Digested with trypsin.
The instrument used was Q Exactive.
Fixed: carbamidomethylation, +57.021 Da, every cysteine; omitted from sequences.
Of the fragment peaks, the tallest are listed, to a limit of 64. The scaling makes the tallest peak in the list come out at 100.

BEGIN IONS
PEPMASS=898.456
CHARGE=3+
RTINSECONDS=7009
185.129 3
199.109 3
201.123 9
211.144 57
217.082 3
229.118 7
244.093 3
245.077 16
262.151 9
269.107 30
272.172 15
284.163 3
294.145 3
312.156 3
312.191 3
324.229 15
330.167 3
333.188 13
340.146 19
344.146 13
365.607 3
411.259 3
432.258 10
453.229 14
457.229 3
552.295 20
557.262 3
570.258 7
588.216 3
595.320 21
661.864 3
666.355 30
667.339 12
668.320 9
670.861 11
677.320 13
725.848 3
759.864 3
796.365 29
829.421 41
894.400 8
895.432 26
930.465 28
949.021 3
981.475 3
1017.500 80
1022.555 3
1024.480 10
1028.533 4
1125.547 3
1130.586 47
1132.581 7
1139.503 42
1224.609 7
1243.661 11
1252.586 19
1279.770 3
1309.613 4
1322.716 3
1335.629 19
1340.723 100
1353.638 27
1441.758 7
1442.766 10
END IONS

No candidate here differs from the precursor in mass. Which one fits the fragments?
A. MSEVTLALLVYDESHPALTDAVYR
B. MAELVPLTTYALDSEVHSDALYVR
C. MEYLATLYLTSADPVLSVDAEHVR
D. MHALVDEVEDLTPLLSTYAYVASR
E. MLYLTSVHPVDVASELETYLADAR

The answer is D. Ion types: b and y; matched: 1 for A, 0 for B, 0 for C, 26 for D and 1 for E.

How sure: almost certain, 99%
Peak annotations:
| m/z | ion |
|---|---|
| 185.129 | int(AL) |
| 199.109 | int(TP) |
| 201.123 | int(LS) |
| 211.144 | int(PL) |
| 217.082 | int(DE-CO) |
| 229.118 | int(EV) |
| 245.077 | int(DE) |
| 262.151 | y2 |
| 269.107 | b2 |
| 312.156 | int(DLT-H2O) |
| 312.191 | int(LTP) |
| 324.229 | int(PLL) |
| 330.167 | int(DLT) |
| 333.188 | y3 |
| 340.146 | b3 |
| 344.146 | int(VDE) |
| 411.259 | int(PLLS) |
| 432.258 | y4 |
| 453.229 | b4 |
| 457.229 | y8-NH3^2 |
| 552.295 | b5 |
| 570.258 | b10^2 |
| 595.320 | y5 |
| 661.864 | y12-H2O^2 |
| 666.355 | y6 |
| 668.320 | b12-H2O^2 |
| 670.861 | y12^2 |
| 677.320 | b12^2 |
| 725.848 | b13^2 |
| 796.365 | b7 |
| 829.421 | y7 |
| 895.432 | b8 |
| 930.465 | y8 |
| 1017.500 | y9 |
| 1024.480 | b9 |
| 1130.586 | y10 |
| 1139.503 | b10 |
| 1243.661 | y11 |
| 1252.586 | b11 |
| 1322.716 | y12-H2O |
| 1335.629 | b12-H2O |
| 1340.723 | y12 |
| 1353.638 | b12 |
| 1441.758 | y13 |
| 1442.766 | y13 isotope |